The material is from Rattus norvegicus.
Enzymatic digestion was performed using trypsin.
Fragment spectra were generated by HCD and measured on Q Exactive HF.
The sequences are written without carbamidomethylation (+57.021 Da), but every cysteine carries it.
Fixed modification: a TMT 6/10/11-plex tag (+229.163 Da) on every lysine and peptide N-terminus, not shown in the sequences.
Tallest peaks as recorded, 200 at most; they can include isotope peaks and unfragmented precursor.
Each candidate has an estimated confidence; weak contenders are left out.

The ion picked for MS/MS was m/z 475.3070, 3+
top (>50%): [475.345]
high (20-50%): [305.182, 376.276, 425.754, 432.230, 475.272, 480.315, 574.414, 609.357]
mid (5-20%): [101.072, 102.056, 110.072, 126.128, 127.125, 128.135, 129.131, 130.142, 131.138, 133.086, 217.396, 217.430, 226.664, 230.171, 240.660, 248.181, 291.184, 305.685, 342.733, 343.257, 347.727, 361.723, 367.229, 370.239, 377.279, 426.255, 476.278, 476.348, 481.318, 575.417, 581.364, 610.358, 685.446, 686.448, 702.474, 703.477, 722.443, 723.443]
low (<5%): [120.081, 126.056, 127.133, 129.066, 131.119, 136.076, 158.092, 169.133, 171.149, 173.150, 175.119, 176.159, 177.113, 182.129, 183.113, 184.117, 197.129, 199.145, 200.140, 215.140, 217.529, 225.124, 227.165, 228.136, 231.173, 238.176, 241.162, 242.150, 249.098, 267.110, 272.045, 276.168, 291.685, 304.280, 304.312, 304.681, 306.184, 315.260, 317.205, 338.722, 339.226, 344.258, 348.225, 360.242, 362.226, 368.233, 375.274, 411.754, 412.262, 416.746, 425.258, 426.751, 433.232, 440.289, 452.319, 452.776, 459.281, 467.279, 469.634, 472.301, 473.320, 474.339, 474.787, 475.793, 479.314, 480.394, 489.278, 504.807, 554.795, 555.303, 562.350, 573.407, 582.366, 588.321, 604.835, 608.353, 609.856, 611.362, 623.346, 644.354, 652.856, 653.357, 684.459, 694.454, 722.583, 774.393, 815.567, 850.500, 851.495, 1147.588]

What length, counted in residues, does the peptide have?
8 amino acid residues.

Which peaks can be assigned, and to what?
y1 +K: 376.276
y2 2+ +V: 238.176
y3 +V: 574.414
y4 +Q: 702.474
b1 +I: 343.257
b2 +H: 480.315
b2 2+: 240.660
b3 +E: 609.357
b3 2+: 305.182
b4 +I: 722.443
b4 2+: 361.723
b5 +Q: 850.500
b5 2+: 425.754
y4-H2O: 684.459
y4-NH3: 685.446
b5-H2O 2+: 416.746
a1: 315.260
a2: 452.319
a3: 581.364
p-NH3 3+: 469.634
internal VV-CO: 171.149
internal VV: 199.145
internal QV-CO: 200.140
internal QV: 228.136
internal IQ: 242.150
internal HE-H2O: 249.098
internal HE: 267.110
internal IQVV: 440.289
Q immonium: 101.072
E immonium: 102.056
H immonium: 110.072
tag ion: 230.171
tag reporter: 126.128
tag reporter: 127.125
tag reporter: 127.133
tag reporter: 128.135
tag reporter: 129.131
tag reporter: 130.142
tag reporter: 131.138
tag ion isotope: 231.173
b2 2+ isotope: 241.162
b3 2+ isotope: 305.685
b3 2+ 2nd isotope: 306.184
b1 isotope: 344.258
b4 2+ isotope: 362.226
y1 isotope: 377.279
b5 2+ isotope: 426.255
b2 isotope: 481.318
y3 isotope: 575.417
a3 isotope: 582.366
b3 isotope: 610.358
b3 2nd isotope: 611.362
y4-NH3 isotope: 686.448
y4 isotope: 703.477
b4 isotope: 723.443

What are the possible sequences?
  IHEIQVVK, 0.99

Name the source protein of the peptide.
Large ribosomal subunit protein bL19m (Mrpl19, A6IAH2), residues 171 to 178.

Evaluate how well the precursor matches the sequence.
Against the calculated m/z of 475.3061, the error is +1.9 ppm.

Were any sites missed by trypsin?
Missed cleavages: none.